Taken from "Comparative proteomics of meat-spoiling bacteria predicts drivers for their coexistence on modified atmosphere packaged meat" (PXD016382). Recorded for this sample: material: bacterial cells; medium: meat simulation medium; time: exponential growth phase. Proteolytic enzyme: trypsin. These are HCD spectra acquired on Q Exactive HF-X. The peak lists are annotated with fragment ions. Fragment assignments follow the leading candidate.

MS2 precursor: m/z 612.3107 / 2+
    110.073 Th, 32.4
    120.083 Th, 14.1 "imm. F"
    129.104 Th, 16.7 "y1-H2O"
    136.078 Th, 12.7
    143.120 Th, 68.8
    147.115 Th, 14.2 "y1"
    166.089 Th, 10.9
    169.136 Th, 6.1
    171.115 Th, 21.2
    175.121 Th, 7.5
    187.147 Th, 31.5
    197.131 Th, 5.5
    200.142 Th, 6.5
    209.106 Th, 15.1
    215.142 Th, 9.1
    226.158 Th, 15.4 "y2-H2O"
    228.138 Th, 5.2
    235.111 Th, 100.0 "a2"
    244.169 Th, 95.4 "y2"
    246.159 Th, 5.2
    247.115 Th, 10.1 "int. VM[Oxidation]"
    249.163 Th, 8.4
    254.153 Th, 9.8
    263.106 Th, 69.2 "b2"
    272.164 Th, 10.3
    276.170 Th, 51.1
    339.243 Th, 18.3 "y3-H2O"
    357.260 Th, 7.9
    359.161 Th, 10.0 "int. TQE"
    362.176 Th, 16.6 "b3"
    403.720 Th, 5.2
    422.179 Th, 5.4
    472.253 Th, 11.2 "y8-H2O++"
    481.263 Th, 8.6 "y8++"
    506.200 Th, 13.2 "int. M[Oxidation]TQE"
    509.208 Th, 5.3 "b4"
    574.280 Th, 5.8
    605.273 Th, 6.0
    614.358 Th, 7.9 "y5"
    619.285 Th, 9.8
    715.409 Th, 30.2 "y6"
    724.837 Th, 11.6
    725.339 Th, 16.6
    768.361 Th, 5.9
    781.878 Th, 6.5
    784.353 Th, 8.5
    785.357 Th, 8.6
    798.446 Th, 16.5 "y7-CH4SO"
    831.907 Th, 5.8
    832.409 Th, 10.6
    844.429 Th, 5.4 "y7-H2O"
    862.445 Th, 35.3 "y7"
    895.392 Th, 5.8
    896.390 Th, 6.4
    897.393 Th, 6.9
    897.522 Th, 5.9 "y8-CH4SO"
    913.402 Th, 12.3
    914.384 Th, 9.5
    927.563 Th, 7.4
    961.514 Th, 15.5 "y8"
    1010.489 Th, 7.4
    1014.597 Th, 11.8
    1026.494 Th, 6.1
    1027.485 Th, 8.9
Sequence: DFVM[Oxidation]TQEIPK (firm)
PTMs: oxidation on M4
Precursor mass error: +13.5 ppm
Intensity explained: 51%
Cleavages seen: 6 of 9
From protein: S1-like domain-containing RNA-binding protein (RAK27_17415, A0AAW9K9F3)
Species: Carnobacterium maltaromaticum